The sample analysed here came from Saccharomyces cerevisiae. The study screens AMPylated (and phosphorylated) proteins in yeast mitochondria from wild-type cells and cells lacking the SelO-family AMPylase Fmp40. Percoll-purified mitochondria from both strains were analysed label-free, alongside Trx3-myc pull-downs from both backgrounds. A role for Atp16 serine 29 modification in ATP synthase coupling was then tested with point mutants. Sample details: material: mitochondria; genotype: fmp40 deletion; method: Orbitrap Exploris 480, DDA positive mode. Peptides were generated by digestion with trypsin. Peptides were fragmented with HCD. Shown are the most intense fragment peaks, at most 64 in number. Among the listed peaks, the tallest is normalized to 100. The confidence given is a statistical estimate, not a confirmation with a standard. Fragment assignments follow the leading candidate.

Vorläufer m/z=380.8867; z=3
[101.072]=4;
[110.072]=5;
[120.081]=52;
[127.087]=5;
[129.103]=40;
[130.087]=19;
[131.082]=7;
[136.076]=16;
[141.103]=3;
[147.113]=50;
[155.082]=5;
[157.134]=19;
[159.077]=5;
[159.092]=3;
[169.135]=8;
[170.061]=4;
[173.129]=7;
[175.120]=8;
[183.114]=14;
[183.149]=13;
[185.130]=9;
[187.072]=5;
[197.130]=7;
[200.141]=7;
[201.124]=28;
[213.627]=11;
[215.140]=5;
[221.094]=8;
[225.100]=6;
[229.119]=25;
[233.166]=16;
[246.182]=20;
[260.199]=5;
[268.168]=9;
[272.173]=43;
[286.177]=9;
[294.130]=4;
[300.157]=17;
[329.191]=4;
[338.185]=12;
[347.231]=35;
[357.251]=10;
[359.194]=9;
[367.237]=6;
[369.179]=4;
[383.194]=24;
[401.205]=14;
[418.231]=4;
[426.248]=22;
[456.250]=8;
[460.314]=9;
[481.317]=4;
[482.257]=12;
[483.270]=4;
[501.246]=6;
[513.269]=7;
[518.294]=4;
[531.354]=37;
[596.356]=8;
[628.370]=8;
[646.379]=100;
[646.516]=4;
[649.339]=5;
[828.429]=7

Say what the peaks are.
147.113 (y1 +K) | 359.194 (y3 +PD) | 456.250 (y4 +P) | 513.269 (y5 +G) | 828.429 (y8 +PAF) | 185.130 (b2 +AL) | 481.317 (b5 +KPA) | 129.103 (y1-H2O) | 130.087 (y1-NH3) | 197.130 (b4-NH3^2) | 157.134 (a2) | 120.081 (imm. F)

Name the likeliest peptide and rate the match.
ALKPAFGPPDK (99%)

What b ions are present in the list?
b2 and b5.

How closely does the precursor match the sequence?
From the calculated m/z, 380.8852, an error of +3.8 ppm follows.

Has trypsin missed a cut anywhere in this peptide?
Zero.

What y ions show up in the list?
y1, y3, y4, y5 and y8.